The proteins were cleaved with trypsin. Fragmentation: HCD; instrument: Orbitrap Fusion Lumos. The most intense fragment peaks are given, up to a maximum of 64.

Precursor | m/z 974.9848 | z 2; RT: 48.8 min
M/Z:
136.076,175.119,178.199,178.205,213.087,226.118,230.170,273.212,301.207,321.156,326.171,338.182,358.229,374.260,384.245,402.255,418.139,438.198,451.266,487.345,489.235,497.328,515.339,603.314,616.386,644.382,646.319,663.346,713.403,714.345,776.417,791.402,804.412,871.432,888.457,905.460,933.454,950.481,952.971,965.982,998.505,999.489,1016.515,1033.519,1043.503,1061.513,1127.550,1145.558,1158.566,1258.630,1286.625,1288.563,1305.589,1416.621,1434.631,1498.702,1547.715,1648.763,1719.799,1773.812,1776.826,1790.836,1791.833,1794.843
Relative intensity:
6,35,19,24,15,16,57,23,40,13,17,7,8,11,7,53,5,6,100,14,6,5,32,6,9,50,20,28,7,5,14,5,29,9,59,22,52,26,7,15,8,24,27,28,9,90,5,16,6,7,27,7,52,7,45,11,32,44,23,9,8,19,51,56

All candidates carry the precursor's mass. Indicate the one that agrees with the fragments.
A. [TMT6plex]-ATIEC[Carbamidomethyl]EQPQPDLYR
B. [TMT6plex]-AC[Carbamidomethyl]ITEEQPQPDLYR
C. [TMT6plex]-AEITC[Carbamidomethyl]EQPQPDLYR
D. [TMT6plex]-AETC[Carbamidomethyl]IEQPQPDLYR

[TMT6plex]-ATIEC[Carbamidomethyl]EQPQPDLYR, listed as A. b and y ions matched: 22 for A, 16 for B, 18 for C and 17 for D.

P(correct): 99%
Interpreted peaks: 175.12 y1; 338.18 y2; 451.27 y3; 663.35 y5; 791.40 y6; 888.46 y7; 1016.52 y8; 1145.56 y9; 1305.59 y10; 1434.63 y11; 1547.72 y12; 1648.76 y13; 301.21 b1; 402.26 b2; 515.34 b3; 644.38 b4; 804.41 b5; 933.45 b6; 1061.51 b7; 1158.57 b8; 1286.63 b9; 1498.70 b11; 321.16 y2-17; 646.32 y5-17; 871.43 y7-17; 998.51 y8-18; 999.49 y8-17; 1127.55 y9-18; 1288.56 y10-17; 1416.62 y11-18; 384.25 b2-18; 497.33 b3-18; 1043.50 b7-18; 273.21 a1; 374.26 a2; 487.35 a3; 616.39 a4; 776.42 a5; 905.46 a6; 1033.52 a7; 1258.63 a9; 965.98 p-18(2+); 213.09 internal PD; 226.12 internal QP; 326.17 internal PDL; 418.14 internal C[Carbamidomethyl]EQ; 438.20 internal PQPD; 489.24 internal PDLY; 714.35 internal PQPDLY; 136.08 imm. Y; 230.17 cleaved tag